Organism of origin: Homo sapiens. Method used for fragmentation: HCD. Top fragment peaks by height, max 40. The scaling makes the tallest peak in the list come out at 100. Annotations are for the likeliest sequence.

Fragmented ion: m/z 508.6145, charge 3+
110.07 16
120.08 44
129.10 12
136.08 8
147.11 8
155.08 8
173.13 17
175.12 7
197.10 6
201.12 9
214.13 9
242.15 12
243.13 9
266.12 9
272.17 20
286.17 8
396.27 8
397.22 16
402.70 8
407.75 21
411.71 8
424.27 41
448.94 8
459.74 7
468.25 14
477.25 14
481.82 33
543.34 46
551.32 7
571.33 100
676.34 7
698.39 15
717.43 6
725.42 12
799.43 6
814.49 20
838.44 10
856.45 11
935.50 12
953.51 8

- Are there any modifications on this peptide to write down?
  No, none to report.

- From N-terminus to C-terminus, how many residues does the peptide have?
  14 residues long.

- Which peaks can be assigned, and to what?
  b5	571.33
a5	543.34
imm F	120.08
b4	424.27
y3	397.22
imm H	110.07
y6	698.39
y9-H2O++	468.25
y9++	477.25
y9-H2O	935.50
y2-H2O	242.15
b7	725.42
y8	856.45
y8-H2O	838.44
HQ internal	266.12
b2	214.13
y2-NH3	243.13
a4	396.27
PG internal	155.08
b5++	286.17
y9	953.51
b2-NH3	197.10
y7	799.43

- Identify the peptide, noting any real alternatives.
  GRPLFPGTSTLHQL, almost certain

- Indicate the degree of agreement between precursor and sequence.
  Theoretical m/z = 508.6158, thus error = -2.6 ppm.

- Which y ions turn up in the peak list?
  y3, y6, y7, y8 and y9.